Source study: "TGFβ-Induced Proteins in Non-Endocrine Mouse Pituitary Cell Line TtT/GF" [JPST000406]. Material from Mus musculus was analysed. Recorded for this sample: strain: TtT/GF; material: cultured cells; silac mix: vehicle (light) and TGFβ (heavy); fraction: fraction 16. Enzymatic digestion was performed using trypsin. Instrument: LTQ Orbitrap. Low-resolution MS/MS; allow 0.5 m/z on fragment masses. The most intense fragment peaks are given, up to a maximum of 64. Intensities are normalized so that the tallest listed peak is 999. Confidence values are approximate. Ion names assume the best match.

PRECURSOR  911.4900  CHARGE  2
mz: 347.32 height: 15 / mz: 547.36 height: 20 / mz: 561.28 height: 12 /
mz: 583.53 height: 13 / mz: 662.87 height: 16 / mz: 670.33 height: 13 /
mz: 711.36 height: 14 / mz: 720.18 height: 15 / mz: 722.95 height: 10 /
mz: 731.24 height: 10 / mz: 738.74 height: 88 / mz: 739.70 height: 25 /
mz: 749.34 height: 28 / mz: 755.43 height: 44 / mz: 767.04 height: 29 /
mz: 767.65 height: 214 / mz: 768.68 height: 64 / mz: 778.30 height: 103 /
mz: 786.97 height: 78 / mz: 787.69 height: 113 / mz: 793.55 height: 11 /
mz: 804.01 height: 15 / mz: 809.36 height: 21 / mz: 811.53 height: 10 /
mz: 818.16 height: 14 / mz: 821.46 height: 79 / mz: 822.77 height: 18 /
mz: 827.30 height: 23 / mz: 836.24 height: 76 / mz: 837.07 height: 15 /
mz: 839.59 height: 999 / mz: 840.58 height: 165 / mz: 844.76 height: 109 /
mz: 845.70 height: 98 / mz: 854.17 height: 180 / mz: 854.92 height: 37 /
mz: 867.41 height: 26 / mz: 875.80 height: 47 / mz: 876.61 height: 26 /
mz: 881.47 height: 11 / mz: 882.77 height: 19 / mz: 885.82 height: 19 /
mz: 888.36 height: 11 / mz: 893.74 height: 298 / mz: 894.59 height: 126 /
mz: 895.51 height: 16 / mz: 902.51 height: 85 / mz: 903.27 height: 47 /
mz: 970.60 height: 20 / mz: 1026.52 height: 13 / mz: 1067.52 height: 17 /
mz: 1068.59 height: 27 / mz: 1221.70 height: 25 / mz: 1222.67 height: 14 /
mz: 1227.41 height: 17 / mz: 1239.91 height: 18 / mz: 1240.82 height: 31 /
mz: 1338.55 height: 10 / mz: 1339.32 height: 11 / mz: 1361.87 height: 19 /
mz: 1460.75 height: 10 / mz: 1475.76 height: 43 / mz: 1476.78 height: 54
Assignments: 755.43 -> y(7); 786.97 -> y(15) 2+; 854.17 -> y(16) 2+ +K(+6.02); 1221.70 -> y(12)-H2O; 778.30 -> b(7)-H2O; 836.24 -> b(8)-NH3; 738.74 -> y(14) 2+ or b(14) 2+; 902.51 -> precursor-H2O 2+; 837.07 -> b(8)-NH3 13C
Ranked matches: {"DK(+6.02)PHVNVGTIGHVDHGK(+6.02)": "99%"}
Modified residues: a heavy SILAC label on K2 and a heavy SILAC label on K17
Molecular formula: C66[13C]12H124N26O24
Error: -1.6 ppm
Share of listed intensity explained: 18%
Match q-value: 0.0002
Protein's organism: Mus musculus
Residues whose order the peaks leave open: P3-I10, G11-K17